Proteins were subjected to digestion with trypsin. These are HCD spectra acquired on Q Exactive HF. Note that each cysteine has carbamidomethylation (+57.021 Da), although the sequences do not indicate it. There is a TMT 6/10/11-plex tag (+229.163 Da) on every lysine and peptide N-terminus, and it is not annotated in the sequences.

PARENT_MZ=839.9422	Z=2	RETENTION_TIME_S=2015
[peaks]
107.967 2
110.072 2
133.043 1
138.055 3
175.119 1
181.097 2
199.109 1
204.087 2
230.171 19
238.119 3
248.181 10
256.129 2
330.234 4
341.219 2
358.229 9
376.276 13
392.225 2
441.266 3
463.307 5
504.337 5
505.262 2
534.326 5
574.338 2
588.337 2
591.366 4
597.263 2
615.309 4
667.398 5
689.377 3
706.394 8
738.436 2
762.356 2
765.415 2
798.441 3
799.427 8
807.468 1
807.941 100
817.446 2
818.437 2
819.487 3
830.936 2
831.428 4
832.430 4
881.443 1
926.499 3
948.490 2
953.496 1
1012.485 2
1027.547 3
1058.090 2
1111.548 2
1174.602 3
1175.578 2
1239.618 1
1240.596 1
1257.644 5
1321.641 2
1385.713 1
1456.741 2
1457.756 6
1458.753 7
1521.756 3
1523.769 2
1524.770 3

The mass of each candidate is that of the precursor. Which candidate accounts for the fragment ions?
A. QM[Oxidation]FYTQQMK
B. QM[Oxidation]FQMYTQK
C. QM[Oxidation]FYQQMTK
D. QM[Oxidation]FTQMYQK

D

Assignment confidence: almost certain, 99%
Fragment matches: 230.171 = cleaved tag; 330.234 = a1; 358.229 = b1; 376.276 = y1; 441.266 = b2-CH4SO; 504.337 = y2; 505.262 = b2; 588.337 = b3-CH4SO; 667.398 = y3; 798.441 = y4; 807.941 = parent-CH4SO++; 817.446 = b5-CH4SO; 830.936 = parent-H2O++; 831.428 = parent-NH3++; 881.443 = b5; 926.499 = y5; 1012.485 = b6; 1027.547 = y6; 1111.548 = b7-CH4SO; 1174.602 = y7; 1321.641 = y8